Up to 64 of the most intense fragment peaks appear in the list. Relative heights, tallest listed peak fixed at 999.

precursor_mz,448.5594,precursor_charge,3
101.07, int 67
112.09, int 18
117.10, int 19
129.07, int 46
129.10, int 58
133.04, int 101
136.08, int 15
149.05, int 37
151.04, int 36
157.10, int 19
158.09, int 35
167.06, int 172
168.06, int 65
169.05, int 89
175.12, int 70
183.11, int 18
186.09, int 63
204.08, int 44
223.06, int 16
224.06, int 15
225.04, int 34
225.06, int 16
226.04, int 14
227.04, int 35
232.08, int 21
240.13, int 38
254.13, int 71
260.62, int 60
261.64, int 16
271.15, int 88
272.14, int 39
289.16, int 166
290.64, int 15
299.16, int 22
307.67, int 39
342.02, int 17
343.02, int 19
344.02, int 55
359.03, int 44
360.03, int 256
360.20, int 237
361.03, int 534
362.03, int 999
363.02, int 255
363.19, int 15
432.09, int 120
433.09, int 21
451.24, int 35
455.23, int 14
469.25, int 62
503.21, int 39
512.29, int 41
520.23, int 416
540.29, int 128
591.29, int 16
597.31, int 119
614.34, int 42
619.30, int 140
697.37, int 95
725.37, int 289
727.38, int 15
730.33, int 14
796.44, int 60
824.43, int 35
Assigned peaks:
175.12	y1
289.16	y3
360.20	y4
520.23	y5
260.62	y5²⁺
619.30	y6
271.15	b2
469.25	b4
540.29	b5
597.31	b6
299.16	b6²⁺
725.37	b7
363.19	b7²⁺
824.43	b8
158.09	y1-NH3
272.14	y3-NH3
503.21	y5-NH3
730.33	y7-NH3
254.13	b2-NH3
451.24	b4-H2O
261.64	b5-H2O²⁺
290.64	b6-NH3²⁺
512.29	a5
697.37	a7
796.44	a8
186.09	internal-AGG
101.07	imm(Q)
112.09	imm(R-NH3)
133.04	imm(C(cam))
Ranking: {"NRPTAGQVC[Carbamidomethyl]AGGR": 0.99}
Mods: carbamidomethylation on C9
Monoisotopic mass: 1342.6524 Da
Error: +2.9 ppm
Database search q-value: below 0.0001
Taxon: Paracoccus denitrificans
Observed mass: 1342.656 Da
Residues whose order the peaks leave open: N1-R2, P3-T4

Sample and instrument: Organism of origin: Paracoccus denitrificans PD1222. Recorded for this sample: strain: PD1222; material: cells; time: mid-exponential phase; extract: SDS lysate, tryptic peptides (SP3). Enzyme used for proteolysis: trypsin. MS used: Q Exactive.